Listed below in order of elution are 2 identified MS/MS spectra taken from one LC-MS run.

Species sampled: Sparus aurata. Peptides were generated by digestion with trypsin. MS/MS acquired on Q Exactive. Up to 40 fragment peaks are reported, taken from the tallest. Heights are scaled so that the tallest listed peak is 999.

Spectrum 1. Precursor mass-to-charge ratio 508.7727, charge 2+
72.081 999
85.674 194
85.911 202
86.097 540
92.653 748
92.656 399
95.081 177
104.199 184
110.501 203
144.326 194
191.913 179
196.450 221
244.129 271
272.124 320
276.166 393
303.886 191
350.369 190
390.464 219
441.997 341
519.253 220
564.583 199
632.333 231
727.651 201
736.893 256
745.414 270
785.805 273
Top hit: DGVILGADTR (prob. 0.90)
Elemental formula: C42H73N13O16; Share of listed intensity explained: 42%; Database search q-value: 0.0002; Precursor neutral mass: 1015.531 Da; Order not fixed by the main ion series: D1-V3, G6-D8, T9-R10
Ions assigned: 72.08 immonium V, 86.10 immonium L/I, 244.13 a3, 272.12 b3, 276.17 y2, 519.25 y5, 632.33 y6, 745.41 y7

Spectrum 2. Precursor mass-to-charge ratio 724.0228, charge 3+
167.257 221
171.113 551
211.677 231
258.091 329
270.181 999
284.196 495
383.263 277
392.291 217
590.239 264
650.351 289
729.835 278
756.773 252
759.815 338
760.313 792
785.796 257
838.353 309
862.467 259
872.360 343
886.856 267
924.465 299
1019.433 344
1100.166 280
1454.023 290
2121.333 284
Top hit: GLVILGVPC(+57.02)NQFGHQENC(+57.02)K (prob. 0.90)
Elemental formula: C93H148N28O28S2; Share of listed intensity explained: 40%; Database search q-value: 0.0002; Precursor neutral mass: 2169.047 Da; Order not fixed by the main ion series: G1-L2, L5-V7, P8-Q11, G13-K19
Ions assigned: 171.11 b2, 270.18 b3, 284.20 internal-ILG, 383.26 b4, 759.82 y12^2+, 872.36 y7, 1019.43 y8